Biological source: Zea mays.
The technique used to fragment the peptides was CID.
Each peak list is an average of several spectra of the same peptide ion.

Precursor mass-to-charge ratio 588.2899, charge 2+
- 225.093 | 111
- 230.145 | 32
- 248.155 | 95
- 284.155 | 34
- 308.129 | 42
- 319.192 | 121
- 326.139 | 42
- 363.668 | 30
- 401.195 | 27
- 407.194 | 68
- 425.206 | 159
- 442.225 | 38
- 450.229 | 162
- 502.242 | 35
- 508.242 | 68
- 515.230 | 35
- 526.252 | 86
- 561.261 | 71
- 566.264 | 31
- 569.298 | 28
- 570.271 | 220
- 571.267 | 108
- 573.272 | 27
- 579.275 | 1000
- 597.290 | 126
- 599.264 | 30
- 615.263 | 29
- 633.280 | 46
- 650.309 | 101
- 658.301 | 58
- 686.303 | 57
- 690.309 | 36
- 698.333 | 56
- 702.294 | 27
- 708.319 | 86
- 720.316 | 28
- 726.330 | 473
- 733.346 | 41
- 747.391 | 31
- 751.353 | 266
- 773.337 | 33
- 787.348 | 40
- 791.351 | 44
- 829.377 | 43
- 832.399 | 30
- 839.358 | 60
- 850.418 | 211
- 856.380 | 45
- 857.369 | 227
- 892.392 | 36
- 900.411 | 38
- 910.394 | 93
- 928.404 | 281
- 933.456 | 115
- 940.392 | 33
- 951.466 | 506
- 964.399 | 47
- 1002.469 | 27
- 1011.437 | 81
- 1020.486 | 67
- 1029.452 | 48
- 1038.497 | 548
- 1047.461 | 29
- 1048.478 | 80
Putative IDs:
1. HSTVTAEMATK	0.99
Mods: none
Molecular formula: C48H82N14O18S
Matched intensity: 83%
Order taken from the database: none
Peak annotations: 225.093: b2, 230.145: y2-H2O, 248.155: y2, 308.129: b3-H2O, 319.192: y3, 326.139: b3, 363.668: b7++, 401.195: int. VTAE, 407.194: b4-H2O, 425.206: b4, 450.229: y4, 508.242: b5-H2O, 515.230: b10++, 526.252: b5, 561.261: y5-H2O, 569.298: a6, 579.275: y5, 597.290: b6, 633.280: y6-NH3, 650.309: y6, 698.333: a7, 708.319: b7-H2O, 726.330: b7, 733.346: y7-H2O, 751.353: y7, 829.377: a8, 832.399: y8-H2O, 839.358: b8-H2O, 850.418: y8, 857.369: b8, 900.411: a9, 910.394: b9-H2O, 928.404: b9, 933.456: y9-H2O, 951.466: y9, 1011.437: b10-H2O, 1020.486: y10-H2O, 1029.452: b10, 1038.497: y10